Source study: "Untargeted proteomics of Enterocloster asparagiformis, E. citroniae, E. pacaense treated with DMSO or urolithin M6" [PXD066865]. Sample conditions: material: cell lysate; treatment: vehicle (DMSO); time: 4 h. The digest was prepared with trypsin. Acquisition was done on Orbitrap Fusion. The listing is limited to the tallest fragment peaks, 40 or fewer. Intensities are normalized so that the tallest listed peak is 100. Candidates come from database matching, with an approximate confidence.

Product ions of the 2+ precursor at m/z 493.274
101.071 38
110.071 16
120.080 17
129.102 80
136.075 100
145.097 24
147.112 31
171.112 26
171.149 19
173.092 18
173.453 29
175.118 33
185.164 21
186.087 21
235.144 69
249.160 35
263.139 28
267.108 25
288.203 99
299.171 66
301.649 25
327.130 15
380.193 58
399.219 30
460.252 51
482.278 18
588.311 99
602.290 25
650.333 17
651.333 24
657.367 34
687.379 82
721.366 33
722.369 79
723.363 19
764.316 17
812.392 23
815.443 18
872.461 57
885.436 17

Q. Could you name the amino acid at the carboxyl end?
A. Arginine, R.

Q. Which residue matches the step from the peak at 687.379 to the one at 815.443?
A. Spacing 128.064 -> glutamine (Q), residue mass 128.059.

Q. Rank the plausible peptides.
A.
1) IGQVQGDLR (99%)

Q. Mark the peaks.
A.
immonium Q 101.071
b2 171.112
y1 175.118
y2 288.203
b3 299.171
y7-H2O²⁺ 399.219
y4 460.252
y5 588.311
y6 687.379
y7 815.443
y8 872.461